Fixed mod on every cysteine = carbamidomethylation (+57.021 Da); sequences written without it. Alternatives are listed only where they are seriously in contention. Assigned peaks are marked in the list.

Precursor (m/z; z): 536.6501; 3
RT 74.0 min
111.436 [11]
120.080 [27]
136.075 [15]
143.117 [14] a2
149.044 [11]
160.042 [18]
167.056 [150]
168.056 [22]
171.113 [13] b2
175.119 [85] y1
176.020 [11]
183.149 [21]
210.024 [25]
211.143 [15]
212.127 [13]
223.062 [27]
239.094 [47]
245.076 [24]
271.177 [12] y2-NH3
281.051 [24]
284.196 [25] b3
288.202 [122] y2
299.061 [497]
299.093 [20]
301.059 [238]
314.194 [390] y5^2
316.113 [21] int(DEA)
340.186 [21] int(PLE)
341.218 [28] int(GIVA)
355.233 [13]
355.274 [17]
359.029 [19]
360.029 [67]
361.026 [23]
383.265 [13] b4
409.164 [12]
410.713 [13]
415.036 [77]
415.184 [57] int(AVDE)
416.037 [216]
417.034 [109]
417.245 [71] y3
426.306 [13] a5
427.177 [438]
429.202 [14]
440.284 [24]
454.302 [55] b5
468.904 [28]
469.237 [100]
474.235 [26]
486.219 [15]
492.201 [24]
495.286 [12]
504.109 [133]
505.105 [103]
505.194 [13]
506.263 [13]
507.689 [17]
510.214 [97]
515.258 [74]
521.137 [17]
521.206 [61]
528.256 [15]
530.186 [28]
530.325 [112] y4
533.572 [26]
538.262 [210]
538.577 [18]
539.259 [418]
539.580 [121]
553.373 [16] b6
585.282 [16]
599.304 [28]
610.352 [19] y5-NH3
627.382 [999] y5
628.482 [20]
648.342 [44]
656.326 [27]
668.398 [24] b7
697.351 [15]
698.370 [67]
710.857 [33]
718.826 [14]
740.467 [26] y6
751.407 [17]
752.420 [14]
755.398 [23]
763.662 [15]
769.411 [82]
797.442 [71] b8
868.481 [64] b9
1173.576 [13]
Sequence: LGIVAVDEAIPLELR
Confidence: very strong
Modified residues: none | Calculated mass: 1606.9294 Da | Precursor mass error: -0.6 ppm | Share of listed intensity explained: 35% | Cleavages seen: 13 of 14 | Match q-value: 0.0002 | Organism: Synechocystis sp. | Residues the ladder does not order: L1-G2

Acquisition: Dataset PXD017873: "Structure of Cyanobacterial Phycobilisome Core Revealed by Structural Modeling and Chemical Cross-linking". Derived from Synechocystis sp. PCC 6803 substr. GT-S. The sample: treatment: BS3 chemical cross-linking. Protease used: trypsin. Acquisition was done on Q Exactive HF.